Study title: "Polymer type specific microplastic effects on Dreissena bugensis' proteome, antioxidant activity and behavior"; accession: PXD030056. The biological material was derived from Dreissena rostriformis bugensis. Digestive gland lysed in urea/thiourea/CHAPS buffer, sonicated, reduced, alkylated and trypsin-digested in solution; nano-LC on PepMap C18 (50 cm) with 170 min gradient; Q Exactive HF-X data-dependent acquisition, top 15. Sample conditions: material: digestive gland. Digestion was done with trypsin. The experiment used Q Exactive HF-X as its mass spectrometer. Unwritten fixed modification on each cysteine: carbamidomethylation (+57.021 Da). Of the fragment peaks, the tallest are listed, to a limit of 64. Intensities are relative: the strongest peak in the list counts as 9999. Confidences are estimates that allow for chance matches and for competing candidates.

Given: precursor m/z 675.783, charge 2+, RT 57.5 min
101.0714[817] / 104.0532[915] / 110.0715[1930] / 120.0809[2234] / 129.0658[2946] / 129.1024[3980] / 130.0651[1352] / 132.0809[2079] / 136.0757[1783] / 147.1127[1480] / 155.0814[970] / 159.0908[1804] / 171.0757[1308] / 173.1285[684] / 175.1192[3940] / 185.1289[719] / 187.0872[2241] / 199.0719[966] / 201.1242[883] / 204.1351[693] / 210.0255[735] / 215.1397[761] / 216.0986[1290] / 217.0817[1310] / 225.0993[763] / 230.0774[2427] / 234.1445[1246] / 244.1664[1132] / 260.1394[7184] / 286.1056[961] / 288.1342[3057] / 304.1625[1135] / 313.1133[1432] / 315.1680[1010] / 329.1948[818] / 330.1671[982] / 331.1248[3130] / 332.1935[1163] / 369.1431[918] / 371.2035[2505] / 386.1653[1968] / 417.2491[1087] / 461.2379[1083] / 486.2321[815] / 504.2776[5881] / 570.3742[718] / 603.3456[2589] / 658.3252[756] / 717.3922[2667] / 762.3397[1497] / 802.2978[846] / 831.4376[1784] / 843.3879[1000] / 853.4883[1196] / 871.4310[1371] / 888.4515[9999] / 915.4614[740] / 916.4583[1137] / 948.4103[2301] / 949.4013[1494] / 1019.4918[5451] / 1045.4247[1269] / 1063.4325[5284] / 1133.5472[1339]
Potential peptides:
* TWDGEFEDHSK: 99%
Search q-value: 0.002 | Protein: Uncharacterized protein (DPMN_088269, A0A9D4KUR2) | Location: 132-142 | Measured neutral mass: 1349.551 Da | Termini: one end was not made by the enzyme | Residues the ladder does not order: T1-W2, G4-E5, F6-E7
Assigned peaks:
260.1394,a2
1063.4325,y9
129.1024,y1-H2O
288.1342,b2
371.2035,y3
948.4103,y8
120.0809,immonium F
110.0715,immonium H
159.0908,immonium W
762.3397,y6
147.1127,y1
1045.4247,y9-H2O
234.1445,y2
486.2321,y4